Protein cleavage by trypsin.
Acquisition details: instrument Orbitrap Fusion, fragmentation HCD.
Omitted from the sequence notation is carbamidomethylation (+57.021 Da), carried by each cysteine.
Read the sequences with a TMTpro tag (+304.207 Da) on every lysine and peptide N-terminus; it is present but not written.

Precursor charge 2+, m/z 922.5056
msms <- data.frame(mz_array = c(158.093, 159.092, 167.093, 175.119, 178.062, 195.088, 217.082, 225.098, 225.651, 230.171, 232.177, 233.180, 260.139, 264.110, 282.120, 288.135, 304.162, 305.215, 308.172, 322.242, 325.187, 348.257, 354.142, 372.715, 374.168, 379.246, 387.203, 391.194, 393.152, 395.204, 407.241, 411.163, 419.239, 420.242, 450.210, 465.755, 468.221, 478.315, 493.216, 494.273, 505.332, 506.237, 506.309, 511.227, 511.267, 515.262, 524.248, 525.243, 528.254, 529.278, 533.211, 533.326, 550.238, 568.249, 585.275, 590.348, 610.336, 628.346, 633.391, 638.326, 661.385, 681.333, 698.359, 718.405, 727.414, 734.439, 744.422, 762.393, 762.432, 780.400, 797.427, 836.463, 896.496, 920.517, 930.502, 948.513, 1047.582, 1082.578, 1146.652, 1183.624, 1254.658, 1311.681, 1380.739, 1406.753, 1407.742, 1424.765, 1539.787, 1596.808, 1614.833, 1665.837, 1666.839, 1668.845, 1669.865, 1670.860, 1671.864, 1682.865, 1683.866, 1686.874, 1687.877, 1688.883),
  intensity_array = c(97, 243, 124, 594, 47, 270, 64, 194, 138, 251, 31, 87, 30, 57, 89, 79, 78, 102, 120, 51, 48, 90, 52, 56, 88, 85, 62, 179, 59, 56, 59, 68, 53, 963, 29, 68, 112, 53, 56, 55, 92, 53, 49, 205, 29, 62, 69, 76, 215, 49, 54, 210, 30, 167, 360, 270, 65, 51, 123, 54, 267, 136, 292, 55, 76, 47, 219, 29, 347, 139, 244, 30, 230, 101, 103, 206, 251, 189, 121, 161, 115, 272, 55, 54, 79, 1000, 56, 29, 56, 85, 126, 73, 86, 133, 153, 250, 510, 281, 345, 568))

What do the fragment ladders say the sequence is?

Converting the precursor at m/z 922.5056 (2+) to neutral mass gives 1842.997 Da.

Beginning at water plus a proton (19.018), read the y ions from the C-terminus:
y1 175.119: +156.101 = R
y2 304.162: +129.043 = E
y3 391.194: +87.032 = S
y4 528.254: +137.060 = H
y5 585.275: +57.021 = G
y6 698.359: +113.084 = L/I
y7 797.427: +99.068 = V
y8 896.496: +99.069 = V
y9 1082.578: +186.082 = W
y10 1183.624: +101.046 = T
y11 1254.658: +71.034 = A
y12 1311.681: +57.023 = G
y13 1424.765: +113.084 = L/I
From: last y ion; to: whole peptide (MH+); difference: 419.24 = D with the terminal +304.21

b series read N-terminus first; origin at a proton (1.007):
b1 420.242: +419.235 = D with the terminal +304.21
b2 533.326: +113.084 = L/I
b3 590.348: +57.022 = G
b4 661.385: +71.037 = A
b5 762.432: +101.047 = T
b6 948.513: +186.081 = W
b7 1047.582: +99.069 = V
b8 1146.652: +99.070 = V

The matched peptide is DLGATWVVLGHSER, calculated mass 1842.991 Da. Telling L from I takes more than these masses.

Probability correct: 99%
Assigned peaks: 158.093 y1-NH3, 159.092 immonium W, 167.093 internal GH-CO, 175.119 y1, 195.088 internal GH, 217.082 internal SE, 225.098 internal HS, 260.139 internal TW-CO, 264.110 internal GHS-H2O, 282.120 internal GHS, 288.135 internal TW, 304.162 y2, 305.215 intact tag, 308.172 internal LGH, 354.142 internal HSE, 374.168 y3-NH3, 387.203 internal TWV, 391.194 y3, 395.204 internal LGHS, 407.241 internal VLGH, 411.163 internal GHSE, 420.242 b1, 505.332 a2, 511.227 y4-NH3, 528.254 y4, 533.326 b2, 568.249 y5-NH3, 585.275 y5, 590.348 b3, 633.391 a4, 661.385 b4, 681.333 y6-NH3, 698.359 y6, 718.405 b11-H2O(2+), 727.414 b11(2+), 734.439 a5, 744.422 b5-H2O, 762.432 b5, 780.400 y7-NH3, 797.427 y7, 896.496 y8, 920.517 a6, 930.502 b6-H2O, 948.513 b6, 1047.582 b7, 1082.578 y9, 1146.652 b8, 1183.624 y10, 1254.658 y11, 1311.681 y12, 1406.753 y13-H2O, 1407.742 y13-NH3, 1424.765 y13